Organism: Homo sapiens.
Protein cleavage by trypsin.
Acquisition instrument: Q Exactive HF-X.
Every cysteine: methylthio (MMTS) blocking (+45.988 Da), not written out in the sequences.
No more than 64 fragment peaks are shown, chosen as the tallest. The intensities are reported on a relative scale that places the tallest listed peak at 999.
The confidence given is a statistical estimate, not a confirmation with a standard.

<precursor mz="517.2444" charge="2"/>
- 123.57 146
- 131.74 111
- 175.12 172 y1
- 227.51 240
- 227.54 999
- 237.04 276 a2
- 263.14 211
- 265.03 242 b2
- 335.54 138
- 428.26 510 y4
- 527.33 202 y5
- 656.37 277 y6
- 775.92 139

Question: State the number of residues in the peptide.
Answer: Number of residues: 9.

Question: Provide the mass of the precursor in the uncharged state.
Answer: Applying (m/z − 1.00728) × 2 yields 1032.474 Da.

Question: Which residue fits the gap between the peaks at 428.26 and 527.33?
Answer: The gap amounts to 99.07; the matching residue is valine (V) at residue mass 99.07.

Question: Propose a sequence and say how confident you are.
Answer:
1) DCIEVPGVR | 0.99

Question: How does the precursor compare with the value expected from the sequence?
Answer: The theoretical value, m/z 517.2439, yields a relative error of +1.0 ppm.

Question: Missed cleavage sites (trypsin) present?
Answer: Count: 0.

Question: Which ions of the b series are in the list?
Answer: b2.

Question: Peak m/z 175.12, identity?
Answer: The ion at m/z 175.12 is y1, corresponding to the last residue (R), charge 1+.